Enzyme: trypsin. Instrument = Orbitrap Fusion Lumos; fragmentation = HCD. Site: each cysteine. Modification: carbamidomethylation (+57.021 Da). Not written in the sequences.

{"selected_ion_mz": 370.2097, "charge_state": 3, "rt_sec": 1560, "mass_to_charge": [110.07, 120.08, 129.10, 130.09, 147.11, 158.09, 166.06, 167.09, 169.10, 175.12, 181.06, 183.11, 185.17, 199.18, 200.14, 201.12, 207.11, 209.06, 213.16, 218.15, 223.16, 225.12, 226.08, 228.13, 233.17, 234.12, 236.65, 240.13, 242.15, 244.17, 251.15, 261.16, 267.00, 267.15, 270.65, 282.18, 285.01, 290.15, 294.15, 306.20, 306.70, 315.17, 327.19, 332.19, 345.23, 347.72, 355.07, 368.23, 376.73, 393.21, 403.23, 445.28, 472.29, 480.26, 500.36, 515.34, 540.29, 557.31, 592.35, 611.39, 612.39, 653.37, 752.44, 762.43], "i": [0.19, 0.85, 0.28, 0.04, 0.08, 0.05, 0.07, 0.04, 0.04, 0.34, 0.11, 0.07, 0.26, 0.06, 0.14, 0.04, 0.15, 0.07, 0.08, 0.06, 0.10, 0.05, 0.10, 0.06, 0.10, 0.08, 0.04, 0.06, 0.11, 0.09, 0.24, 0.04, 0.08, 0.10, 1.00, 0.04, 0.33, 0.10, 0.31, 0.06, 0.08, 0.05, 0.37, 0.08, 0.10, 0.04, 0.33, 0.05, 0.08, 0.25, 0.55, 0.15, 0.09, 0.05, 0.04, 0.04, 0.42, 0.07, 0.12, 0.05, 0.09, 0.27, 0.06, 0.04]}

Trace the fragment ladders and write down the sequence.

A precursor at m/z 370.2097 with charge 3+ means a neutral mass of 1107.607 Da.

Start at 19.018 (water plus a proton) and follow the y series from the C-terminus:
y1 175.12: +156.10 = R
y2 290.15: +115.03 = D
y3 403.23: +113.08 = L/I
y4 540.29: +137.06 = H
y5 653.37: +113.08 = L/I
y6 752.44: +99.07 = V
Delta (MH+ - last y): 356.17 = a gap, left open

Together the steps give [gap 356.17]VLHLDR, with each open stretch written as its mass. Leu and Ile weigh the same, so both are written L.

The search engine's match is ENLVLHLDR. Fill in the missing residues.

356.17: ENL, 356.170 by calculation
The peptide's calculated mass is 1107.604 Da.

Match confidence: firm, 99%
Peak assignments:
y1 175.12
y2 290.15
y3 403.23
y4 540.29
y4^2 270.65
y5 653.37
y5^2 327.19
y6 752.44
y6^2 376.73
y1-NH3 158.09
b2-H2O 226.08
imm. H 110.07